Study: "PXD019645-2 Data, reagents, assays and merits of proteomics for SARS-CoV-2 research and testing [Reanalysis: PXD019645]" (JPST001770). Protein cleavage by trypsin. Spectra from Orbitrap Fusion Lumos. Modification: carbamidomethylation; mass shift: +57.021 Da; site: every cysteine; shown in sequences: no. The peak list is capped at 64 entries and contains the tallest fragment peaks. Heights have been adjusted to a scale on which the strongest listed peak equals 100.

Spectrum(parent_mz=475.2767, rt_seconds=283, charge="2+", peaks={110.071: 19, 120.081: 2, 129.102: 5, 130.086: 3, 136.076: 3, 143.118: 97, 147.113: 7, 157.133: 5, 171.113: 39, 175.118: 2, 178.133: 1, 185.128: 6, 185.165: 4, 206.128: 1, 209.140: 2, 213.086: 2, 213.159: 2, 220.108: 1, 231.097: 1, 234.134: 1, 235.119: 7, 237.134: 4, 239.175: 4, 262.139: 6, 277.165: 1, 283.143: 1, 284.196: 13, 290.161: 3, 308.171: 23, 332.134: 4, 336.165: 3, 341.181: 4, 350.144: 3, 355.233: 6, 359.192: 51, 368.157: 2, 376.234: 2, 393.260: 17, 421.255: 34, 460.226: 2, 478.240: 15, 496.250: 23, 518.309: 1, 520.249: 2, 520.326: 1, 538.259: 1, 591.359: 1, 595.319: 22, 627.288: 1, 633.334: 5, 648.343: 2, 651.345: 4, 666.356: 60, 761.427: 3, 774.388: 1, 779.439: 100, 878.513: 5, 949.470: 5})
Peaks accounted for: {"110.071": "Imm-H", "129.102": "y1-H2O", "130.086": "y1-NH3", "143.118": "a2", "147.113": "y1", "157.133": "int(LA-CO)", "171.113": "b2", "185.128": "int(LA)", "185.165": "int(VL-CO)", "209.140": "int(VH-CO)", "213.086": "int(PD)", "213.159": "int(VL)", "235.119": "int(HP)", "237.134": "int(VH)", "262.139": "y2", "284.196": "b3", "308.171": "int(AVH)", "341.181": "y3-H2O", "350.144": "int(HPD)", "355.233": "b4", "359.192": "y3", "421.255": "int(LAVH)", "478.240": "y4-H2O", "496.250": "y4", "591.359": "b6", "595.319": "y5", "648.343": "y6-H2O", "666.356": "y6", "761.427": "y7-H2O", "779.439": "y7", "878.513": "y8"}
Likeliest peptide: AVLAVHPDK [99%]
Chemical formula: C43H72N12O12
Theoretical neutral mass: 948.5393 Da
Backbone bonds with an ion: 8 of 8
Order taken from the database: none